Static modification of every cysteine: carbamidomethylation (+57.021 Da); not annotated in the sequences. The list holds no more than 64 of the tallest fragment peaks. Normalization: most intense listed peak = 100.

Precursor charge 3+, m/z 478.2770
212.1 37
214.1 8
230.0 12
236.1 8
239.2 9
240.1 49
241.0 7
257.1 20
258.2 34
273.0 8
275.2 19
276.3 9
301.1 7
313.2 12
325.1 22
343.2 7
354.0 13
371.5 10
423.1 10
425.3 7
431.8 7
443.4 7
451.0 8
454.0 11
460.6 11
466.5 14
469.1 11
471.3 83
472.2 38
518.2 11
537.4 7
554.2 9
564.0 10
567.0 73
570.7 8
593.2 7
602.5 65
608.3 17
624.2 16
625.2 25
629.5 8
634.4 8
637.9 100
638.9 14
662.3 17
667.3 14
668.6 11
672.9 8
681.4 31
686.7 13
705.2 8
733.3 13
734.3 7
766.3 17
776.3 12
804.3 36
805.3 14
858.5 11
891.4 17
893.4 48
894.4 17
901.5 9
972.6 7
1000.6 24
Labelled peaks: y2 +QK = 275.2; y4 +PV = 471.3; y4 2+ = 236.1; y6 +PV = 667.3; y8 +PE = 893.4; y9 2+ +K(+14.02) = 518.2; y10 2+ +P = 567.0; y11 2+ +A = 602.5; y12 2+ +A = 637.9; y13 2+ +S = 681.4; b3 +ASA = 230.0; b4 +A = 301.1; b8 = 766.3; y2-H2O = 257.1; y11-H2O 2+ = 593.2; b3-H2O = 212.1; b9-H2O 2+ = 423.1; b12-H2O 2+ = 570.7; y8 13C = 894.4
Candidates, best first:
* ASAAPK(+14.02)PEPVPVQK (0.85)
Modifications: methylation on K6
Formula: C65H109N17O19
Calculated monoisotopic mass: 1431.8086 Da
Error: +0.4 ppm
Matched intensity: 49%
Bond coverage: 9 of 13
Source protein: PDZ and LIM domain protein 5 (PDLIM5, Q96HC4)
Protein positions: 84-97
Neutral mass: 1431.809 Da
Stretches of unproven order: P7-E8, P9-V10, P11-V12, Q13-K14

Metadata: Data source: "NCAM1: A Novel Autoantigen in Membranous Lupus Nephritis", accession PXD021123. Sample: Homo sapiens. Proteins were subjected to digestion with trypsin. Instrument of acquisition: Orbitrap Fusion Lumos. Low-resolution MS/MS; allow 0.5 m/z on fragment masses.